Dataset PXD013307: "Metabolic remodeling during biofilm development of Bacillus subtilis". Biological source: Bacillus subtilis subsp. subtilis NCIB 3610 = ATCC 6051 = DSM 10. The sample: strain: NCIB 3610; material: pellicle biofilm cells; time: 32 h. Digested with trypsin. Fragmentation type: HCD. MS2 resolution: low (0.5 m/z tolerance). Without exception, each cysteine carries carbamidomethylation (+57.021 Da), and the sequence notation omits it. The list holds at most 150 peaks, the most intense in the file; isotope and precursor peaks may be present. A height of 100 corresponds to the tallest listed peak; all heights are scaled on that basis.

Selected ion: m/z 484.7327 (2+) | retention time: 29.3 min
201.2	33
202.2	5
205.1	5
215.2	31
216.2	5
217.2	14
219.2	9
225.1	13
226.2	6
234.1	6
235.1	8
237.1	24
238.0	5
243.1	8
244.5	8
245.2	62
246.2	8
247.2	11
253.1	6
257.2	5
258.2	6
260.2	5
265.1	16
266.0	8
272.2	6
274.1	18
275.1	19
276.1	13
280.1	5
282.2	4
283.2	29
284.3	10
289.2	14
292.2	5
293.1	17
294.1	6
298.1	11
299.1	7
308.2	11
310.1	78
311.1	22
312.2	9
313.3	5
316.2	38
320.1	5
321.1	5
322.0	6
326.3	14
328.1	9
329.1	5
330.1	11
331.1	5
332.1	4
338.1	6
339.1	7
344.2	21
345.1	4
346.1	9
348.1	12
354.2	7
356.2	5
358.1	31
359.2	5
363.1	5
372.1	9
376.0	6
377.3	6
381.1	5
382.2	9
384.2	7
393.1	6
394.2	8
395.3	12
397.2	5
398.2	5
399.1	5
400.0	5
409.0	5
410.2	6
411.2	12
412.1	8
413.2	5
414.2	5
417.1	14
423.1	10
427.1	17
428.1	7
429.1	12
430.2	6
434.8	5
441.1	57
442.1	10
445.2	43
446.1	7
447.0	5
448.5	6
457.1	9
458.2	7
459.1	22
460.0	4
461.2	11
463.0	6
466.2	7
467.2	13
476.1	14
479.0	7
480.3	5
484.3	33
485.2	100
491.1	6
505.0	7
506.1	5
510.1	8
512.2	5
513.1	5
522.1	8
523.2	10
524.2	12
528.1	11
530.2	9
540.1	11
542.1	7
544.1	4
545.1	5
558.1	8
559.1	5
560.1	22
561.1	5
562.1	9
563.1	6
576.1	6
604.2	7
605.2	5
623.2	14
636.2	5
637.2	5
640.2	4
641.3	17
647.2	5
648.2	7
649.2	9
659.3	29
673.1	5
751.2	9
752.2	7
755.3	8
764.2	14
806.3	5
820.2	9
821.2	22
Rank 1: TVDEITYQ
Match probability: 99%
Monoisotopic mass: 967.4498 Da
Precursor mass error: +1.0 ppm
Backbone bonds with an ion: 5 of 7
Organism: Bacillus subtilis
Stretches of unproven order: T1-V2, Y7-Q8
Matched peaks: 201.2 = b2, 298.1 = b3-H2O, 310.1 = y2, 316.2 = b3, 411.2 = y3, 445.2 = b4, 446.1 = b4 iso1, 524.2 = y4, 641.3 = b6-H2O, 659.3 = b6